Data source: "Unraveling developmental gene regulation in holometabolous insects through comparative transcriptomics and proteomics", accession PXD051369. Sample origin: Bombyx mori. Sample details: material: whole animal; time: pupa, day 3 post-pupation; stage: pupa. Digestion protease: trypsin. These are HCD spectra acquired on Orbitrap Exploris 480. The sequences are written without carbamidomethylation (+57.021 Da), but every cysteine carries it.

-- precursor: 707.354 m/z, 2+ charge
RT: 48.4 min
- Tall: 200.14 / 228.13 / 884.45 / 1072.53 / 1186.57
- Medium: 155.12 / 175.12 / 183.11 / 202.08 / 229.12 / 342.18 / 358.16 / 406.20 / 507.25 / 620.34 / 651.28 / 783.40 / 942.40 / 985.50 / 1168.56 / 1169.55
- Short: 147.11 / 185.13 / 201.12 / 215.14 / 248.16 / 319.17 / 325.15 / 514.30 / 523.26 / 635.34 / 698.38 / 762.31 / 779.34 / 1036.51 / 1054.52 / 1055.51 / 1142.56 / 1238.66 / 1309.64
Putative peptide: NINSTTYITSGSR - 99%
Elemental formula: C58H96N18O23; Calculated mass: 1412.6896 Da; Share of listed intensity explained: 78%; Backbone bonds with an ion: 10 of 12; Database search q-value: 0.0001; Neutral mass: 1412.693 Da
Labelled peaks: 200.14 = a(2) | 1186.57 = y(11) | 884.45 = y(8) | 1072.53 = y(10) | 228.13 = b(2) | 783.40 = y(7) | 985.50 = y(9) | 507.25 = y(5) | 620.34 = y(6) | 175.12 = y(1) | 1169.55 = y(11)-NH3 | 406.20 = y(4) | 1168.56 = y(11)-H2O | 342.18 = b(3) | 202.08 = int NS | 319.17 = y(3) | 215.14 = int IT | 325.15 = b(3)-NH3 | 1055.51 = y(10)-NH3 | 1054.52 = y(10)-H2O